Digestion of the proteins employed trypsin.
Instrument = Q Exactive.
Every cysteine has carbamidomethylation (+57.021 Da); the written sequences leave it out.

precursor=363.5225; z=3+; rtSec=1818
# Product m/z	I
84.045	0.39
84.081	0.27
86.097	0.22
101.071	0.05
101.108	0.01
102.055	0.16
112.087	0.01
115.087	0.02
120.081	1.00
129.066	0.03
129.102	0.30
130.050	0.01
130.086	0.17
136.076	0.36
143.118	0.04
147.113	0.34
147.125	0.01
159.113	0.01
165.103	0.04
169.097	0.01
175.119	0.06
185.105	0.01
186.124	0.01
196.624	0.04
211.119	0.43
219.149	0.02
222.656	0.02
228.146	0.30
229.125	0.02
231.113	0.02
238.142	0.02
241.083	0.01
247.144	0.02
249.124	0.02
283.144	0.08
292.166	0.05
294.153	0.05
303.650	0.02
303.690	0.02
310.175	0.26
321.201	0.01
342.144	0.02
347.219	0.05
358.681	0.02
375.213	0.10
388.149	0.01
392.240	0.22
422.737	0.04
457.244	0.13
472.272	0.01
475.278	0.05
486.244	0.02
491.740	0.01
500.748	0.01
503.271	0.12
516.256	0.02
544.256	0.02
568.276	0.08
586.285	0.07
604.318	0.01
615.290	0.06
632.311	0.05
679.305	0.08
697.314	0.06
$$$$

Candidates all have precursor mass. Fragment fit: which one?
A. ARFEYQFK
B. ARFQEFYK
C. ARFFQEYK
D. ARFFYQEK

The answer is ARFQEFYK, option B. Match counts for b and y ions: 3 for A, 9 for B, 4 for C and 3 for D.

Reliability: 0.99
Interpreted peaks: 84.045 Imm-E-H2O | 84.081 Imm-K-NH3 | 101.071 Imm-Q | 101.108 Imm-K | 102.055 Imm-E | 112.087 Imm-R-NH3 | 120.081 Imm-F | 129.102 y1-H2O | 130.086 y1-NH3 | 136.076 Imm-Y | 147.113 y1 | 211.119 b2-NH3 | 228.146 b2 | 229.125 y3^2 | 292.166 y2-H2O | 310.175 y2 | 347.219 a3 | 375.213 b3 | 457.244 y3 | 475.278 a4 | 486.244 b4-NH3 | 500.748 y7-NH3^2 | 503.271 b4 | 568.276 y4-H2O | 586.285 y4 | 604.318 a5 | 615.290 b5-NH3 | 632.311 b5 | 697.314 y5-NH3